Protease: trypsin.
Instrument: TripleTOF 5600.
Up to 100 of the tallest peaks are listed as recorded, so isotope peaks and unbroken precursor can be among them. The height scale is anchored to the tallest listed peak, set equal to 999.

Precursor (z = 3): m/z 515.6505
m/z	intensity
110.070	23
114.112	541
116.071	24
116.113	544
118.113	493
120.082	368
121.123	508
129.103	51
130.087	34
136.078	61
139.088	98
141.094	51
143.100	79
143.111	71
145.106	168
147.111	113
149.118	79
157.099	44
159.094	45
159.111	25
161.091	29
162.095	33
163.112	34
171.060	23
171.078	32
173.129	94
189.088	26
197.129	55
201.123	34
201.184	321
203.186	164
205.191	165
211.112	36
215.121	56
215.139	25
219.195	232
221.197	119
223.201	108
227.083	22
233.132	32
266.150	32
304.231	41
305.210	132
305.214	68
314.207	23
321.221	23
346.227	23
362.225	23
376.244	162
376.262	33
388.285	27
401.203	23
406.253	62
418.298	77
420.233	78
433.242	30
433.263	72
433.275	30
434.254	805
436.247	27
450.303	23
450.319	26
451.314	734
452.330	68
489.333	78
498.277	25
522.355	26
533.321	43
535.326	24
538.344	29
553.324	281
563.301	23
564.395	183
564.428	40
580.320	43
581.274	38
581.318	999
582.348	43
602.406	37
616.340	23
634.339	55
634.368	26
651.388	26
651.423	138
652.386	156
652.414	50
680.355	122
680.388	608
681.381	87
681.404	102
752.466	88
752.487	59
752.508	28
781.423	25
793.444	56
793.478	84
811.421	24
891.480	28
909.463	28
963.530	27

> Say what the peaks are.
y1+ 451.314
y2+ 564.395
y3+ 651.423
y4+ 752.487
y5++ 433.275
b1+ 434.254
b2+ 581.318
b3+ 680.388
b4+ 793.478
b2-H2O+ 563.301
b6-H2O+ 963.530
a1+ 406.253
a2+ 553.324
a3+ 652.386
int. TS-CO 161.091
int. TS 189.088
int. IT-H2O 197.129
int. SL 201.123
int. IT 215.139
int. VIT 314.207
intact tag 305.210
reporter ion 114.112
reporter ion 116.113
reporter ion 118.113
reporter ion 121.123

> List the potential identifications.
(+304.21)-EFVITSLK(+304.21)
Est. probability: 99%
Other candidates: none found

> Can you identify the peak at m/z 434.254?
The peak at m/z 434.254 is b1+: the first residue (E), charge 1+.

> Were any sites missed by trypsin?
Missed cleavages: none.